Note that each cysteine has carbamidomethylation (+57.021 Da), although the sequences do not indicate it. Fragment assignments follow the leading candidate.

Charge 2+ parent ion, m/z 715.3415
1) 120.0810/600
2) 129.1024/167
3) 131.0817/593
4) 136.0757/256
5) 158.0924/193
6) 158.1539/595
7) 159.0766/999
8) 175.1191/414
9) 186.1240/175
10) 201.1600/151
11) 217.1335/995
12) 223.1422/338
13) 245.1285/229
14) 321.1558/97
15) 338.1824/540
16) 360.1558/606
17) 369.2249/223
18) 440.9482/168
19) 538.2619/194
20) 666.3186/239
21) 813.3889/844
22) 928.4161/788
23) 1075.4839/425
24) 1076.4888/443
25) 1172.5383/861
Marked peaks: 175.12 is y1+ +R, 338.18 is y2+ +Y, 538.26 is y4+ +AE, 666.32 is y5+ +Q, 813.39 is y6+ +F, 928.42 is y7+ +D, 1075.48 is y8+ +F, 1172.54 is y9+ +P, 159.08 is b2+ +SA, 158.09 is y1-NH3+, 321.16 is y2-NH3+, 131.08 is a2+, 217.13 is internal PF-CO, 245.13 is internal PF, 360.16 is internal PFD, 120.08 is immonium F, 136.08 is immonium Y, 1076.49 is y8+ isotope
Candidate: SAVPFDFQAEYR [firm]
Mods: none
Formula: C66H92N16O20
Precursor error: +0.7 ppm
Explained intensity: 84%
Bond coverage: 9 of 11
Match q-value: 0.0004
Observed mass: 1428.668 Da
Order not shown by the fragments: S1-A2, A9-E10

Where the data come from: The sample is from Rattus norvegicus. Experimental condition: method: nanoLC-MS/MS, data-dependent acquisition, label-free. Proteolysis was carried out with trypsin.